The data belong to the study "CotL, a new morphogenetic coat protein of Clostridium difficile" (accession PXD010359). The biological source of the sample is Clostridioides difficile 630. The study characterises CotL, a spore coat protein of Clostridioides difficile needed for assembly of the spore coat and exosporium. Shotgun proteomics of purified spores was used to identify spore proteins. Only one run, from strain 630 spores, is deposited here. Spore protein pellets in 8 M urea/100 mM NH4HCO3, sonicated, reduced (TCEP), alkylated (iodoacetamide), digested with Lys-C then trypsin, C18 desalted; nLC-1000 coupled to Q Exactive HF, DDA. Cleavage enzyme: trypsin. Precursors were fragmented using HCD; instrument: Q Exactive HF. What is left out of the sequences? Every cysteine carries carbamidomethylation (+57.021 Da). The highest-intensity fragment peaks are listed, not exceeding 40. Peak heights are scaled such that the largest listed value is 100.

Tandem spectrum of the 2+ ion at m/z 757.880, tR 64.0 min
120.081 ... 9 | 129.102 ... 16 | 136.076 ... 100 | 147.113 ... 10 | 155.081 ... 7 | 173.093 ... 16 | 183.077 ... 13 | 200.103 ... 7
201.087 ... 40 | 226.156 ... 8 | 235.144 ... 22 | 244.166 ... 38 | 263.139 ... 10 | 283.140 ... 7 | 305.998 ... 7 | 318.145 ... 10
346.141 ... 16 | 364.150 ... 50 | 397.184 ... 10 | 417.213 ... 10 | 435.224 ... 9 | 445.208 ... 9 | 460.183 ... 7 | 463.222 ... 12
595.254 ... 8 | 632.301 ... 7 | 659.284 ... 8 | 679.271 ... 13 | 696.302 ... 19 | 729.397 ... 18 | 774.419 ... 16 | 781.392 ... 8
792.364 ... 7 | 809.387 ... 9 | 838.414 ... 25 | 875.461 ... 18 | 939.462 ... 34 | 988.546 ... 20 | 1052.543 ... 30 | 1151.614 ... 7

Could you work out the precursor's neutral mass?
Applying (m/z − 1.00728) × 2 yields 1513.745 Da.

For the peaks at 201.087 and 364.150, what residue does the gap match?
A difference of 163.063 is observed; it matches tyrosine (Y), residue mass 163.063.

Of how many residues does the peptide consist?
Residues: 13.

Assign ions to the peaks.
147.113 is y1 | 244.166 is y2 | 781.392 is y6 | 838.414 is y7 | 939.462 is y8 | 1052.543 is y9 | 1151.614 is y10 | 201.087 is b2 | 364.150 is b3 | 463.222 is b4 | 129.102 is y1-H2O | 226.156 is y2-H2O | 774.419 is y7-CH4SO | 875.461 is y8-CH4SO | 988.546 is y9-CH4SO | 183.077 is b2-H2O | 346.141 is b3-H2O | 445.208 is b4-H2O | 173.093 is a2 | 435.224 is a4 | 235.144 is internal YV-CO | 263.139 is internal YV | 136.076 is imm(Y)

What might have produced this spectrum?
  EAYVLTGYM(ox)NIPK | almost certain

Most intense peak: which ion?
The peak at m/z 136.076 comes from imm(Y), that is, the immonium ion of tyrosine.

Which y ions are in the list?
y1, y2, y6, y7, y8, y9 and y10.